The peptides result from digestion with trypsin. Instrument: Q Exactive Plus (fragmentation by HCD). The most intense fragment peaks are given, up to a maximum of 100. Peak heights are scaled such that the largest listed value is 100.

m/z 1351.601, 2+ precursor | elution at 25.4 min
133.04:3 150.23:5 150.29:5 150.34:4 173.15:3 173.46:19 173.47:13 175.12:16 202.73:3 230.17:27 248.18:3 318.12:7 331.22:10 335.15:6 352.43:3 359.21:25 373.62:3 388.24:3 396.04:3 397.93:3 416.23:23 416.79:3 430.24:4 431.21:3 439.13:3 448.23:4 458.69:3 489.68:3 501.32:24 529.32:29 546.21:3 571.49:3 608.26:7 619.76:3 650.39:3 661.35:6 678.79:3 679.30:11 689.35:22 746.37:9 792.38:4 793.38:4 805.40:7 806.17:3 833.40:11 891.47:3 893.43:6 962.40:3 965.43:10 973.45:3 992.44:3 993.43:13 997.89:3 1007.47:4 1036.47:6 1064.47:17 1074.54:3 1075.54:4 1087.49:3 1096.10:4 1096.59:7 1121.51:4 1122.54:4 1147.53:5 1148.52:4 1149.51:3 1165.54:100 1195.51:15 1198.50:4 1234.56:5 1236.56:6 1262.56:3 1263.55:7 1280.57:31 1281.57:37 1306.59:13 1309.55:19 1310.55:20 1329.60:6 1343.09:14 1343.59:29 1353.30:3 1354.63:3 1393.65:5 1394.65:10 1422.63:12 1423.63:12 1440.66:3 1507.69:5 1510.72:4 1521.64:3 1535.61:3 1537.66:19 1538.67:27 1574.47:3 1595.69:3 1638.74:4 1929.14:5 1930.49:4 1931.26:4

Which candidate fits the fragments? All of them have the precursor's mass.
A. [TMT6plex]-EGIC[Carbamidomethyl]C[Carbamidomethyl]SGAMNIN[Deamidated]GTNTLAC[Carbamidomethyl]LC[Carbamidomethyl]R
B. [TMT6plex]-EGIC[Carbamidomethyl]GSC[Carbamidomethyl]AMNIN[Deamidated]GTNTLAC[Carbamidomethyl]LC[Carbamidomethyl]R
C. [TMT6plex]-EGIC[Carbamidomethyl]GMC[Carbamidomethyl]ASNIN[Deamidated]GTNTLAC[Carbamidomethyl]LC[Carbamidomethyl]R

Option B.

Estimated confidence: firm
Ion assignments: 1165.54 [y10]; 1281.57 [y11 M+1]; 1280.57 [y11]; 1343.59 [precursor-NH3++ M+1]; 529.32 [b3]; 230.17 [whole tag]; 1538.67 [b12 M+1]; 359.21 [b1]; 501.32 [a3]; 416.23 [b2]; 689.35 [b4]; 1310.55 [b10 M+1]; 1309.55 [b10]; 1537.66 [b12]; 1064.47 [b8]; 175.12 [y1]; 1195.51 [b9]; 1343.09 [precursor-NH3++]; 993.43 [b7]; 1423.63 [b11 M+1]; 1422.63 [b11]; 679.30 [y5]; 833.40 [b6]; 331.22 [a1]; 965.43 [a7]; 746.37 [b5]; 608.26 [y4]; 318.12 [y2-NH3]; 805.40 [a6]; 893.43 [y7]; 661.35 [a4]; 1036.47 [a8]; 335.15 [y2]; 1393.65 [y12]; 1507.69 [y13]; 1147.53 [y10-H2O]; 1148.52 [y10-NH3]; 792.38 [y6]; 1638.74 [y14]; 448.23 [y3]; 1007.47 [y8]; 1262.56 [y11-H2O]; 431.21 [y3-NH3]; 388.24 [a2]; 133.04 [imm. C(cam)]